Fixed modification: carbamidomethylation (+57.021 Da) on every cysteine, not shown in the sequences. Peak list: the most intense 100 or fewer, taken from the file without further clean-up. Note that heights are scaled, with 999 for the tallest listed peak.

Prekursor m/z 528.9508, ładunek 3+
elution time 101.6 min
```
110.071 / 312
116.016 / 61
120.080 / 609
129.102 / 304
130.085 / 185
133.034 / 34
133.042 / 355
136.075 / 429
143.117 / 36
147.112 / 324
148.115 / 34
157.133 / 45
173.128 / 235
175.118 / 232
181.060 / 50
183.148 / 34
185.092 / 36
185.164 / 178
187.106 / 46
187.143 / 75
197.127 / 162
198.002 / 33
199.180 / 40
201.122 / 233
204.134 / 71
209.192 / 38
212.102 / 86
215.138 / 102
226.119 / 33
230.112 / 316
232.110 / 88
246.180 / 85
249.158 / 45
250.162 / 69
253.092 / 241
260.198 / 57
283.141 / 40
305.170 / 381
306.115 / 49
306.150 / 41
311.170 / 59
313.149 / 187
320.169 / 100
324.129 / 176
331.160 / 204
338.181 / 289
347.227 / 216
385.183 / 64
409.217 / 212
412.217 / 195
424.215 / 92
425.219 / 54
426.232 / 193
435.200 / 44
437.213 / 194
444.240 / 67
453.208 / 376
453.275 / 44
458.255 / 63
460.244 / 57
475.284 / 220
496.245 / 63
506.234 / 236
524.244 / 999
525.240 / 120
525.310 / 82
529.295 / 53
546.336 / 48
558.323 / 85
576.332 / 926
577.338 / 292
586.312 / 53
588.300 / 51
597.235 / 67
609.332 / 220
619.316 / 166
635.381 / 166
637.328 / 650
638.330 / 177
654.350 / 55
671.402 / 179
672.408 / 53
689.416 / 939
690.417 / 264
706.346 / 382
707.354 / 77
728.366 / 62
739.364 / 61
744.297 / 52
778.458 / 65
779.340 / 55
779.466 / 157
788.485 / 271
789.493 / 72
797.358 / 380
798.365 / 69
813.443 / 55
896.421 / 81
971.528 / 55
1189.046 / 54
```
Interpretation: SIHDALCVLTQTVK
Estimated confidence: very strong
Modifications: only the fixed ones | Elemental formula: C68H117N19O22S | Theoretical neutral mass: 1583.8341 Da | Intensity explained: 67% | Cleavages seen: 12 of 13 | Measured neutral mass: 1583.831 Da | Order taken from the database: S1-I2
Fragment ions:
ion	m/z
imm H	110.071
y1-18	129.102
y1-17	130.085
imm C(cam)	133.042
y1	147.112
y1 M+1	148.115
a2	173.128
int(LT-28)	187.143
int(LT-18)	197.127
b2	201.122
int(TQ-18)	212.102
int(LT)	215.138
int(TQ)	230.112
y2	246.180
int(HD)	253.092
int(TQT-18)	313.149
b3-18	320.169
int(HDA)	324.129
int(TQT)	331.160
b3	338.181
y3	347.227
b4-18	435.200
int(IHDA)	437.213
int(LTQT)	444.240
b4	453.208
y4-17	458.255
y4	475.284
b5-18	506.234
b5	524.244
y5-18	558.323
y5	576.332
y5 M+1	577.338
a6	609.332
b6-18	619.316
b6	637.328
b6 M+1	638.330
y6-18	671.402
y6-18 M+1	672.408
y6	689.416
y6 M+1	690.417
b7-18	779.340
y7	788.485
y7 M+1	789.493
b7	797.358
b7 M+1	798.365
b8	896.421

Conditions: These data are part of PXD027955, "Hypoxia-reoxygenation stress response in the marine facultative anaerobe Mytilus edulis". The biological material was derived from Mytilus edulis. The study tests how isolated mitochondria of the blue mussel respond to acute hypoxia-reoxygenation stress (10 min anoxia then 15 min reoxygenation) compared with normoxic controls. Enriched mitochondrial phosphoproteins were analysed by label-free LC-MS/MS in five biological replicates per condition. Enzyme used for proteolysis: trypsin. Instrument for these spectra: Q Exactive.